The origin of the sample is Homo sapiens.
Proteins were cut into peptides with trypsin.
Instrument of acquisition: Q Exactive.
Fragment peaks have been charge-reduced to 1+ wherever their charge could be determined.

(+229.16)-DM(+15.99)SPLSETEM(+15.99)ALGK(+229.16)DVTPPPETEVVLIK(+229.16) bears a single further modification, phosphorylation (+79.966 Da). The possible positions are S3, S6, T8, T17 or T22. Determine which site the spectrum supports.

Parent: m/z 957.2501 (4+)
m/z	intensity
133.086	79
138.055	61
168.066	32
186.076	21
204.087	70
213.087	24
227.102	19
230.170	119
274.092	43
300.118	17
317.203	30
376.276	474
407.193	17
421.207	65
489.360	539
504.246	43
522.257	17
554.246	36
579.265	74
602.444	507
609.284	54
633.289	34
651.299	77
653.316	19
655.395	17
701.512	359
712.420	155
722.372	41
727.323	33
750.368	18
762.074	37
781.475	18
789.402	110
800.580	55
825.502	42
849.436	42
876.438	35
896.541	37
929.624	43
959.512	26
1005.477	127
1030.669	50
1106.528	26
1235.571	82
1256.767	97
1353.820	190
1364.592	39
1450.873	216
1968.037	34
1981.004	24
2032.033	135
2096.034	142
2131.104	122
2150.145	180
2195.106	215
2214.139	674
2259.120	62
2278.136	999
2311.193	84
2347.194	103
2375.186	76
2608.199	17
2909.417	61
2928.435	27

Supporting ion data: y9 at 1256.767, y10 at 1353.820 and y11 at 1450.873. Fit: T17, not T22. It is T17, and not T8, that fits b9 at 1235.571, b15 at 2096.034 and b16 at 2195.106. Checked against b7 at 1005.477, b15 at 2096.034 and b16 at 2195.106: T17 fits, no fit for S6. Assigned site T17: (+229.16)-DM(+15.99)SPLSETEM(+15.99)ALGK(+229.16)DVT(+79.97)PPPETEVVLIK(+229.16).

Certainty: secure
Annotation: 376.28 -> y1 +K(+229.16) | 489.36 -> y2 +I | 602.44 -> y3 +L | 701.51 -> y4 +V | 800.58 -> y5 +V | 929.62 -> y6 +E | 1030.67 -> y7 +T | 1256.77 -> y9 +PE | 1353.82 -> y10 +P | 1450.87 -> y11 +P | 579.27 -> b3 +(+229.16)-DM(+15.99)S | 789.40 -> b5 +PL | 876.44 -> b6 +S | 1005.48 -> b7 +E | 1106.53 -> b8 +T | 1235.57 -> b9 +E | 1981.00 -> b14 | 2096.03 -> b15 +D | 2195.11 -> b16 +V | 1364.59 -> b10-18 | 2032.03 -> b15-64 | 2131.10 -> b16-64 | 2278.14 -> b17-98 | 2375.19 -> b18-98 | 2928.44 -> b23-98 | 317.20 -> a1 | 227.10 -> int. PE | 421.21 -> int. PPPE | 522.26 -> int. PPPET | 554.25 -> int. PPETE | 651.30 -> int. PPPETE | 653.32 -> int. PPETEV | 230.17 -> cleaved tag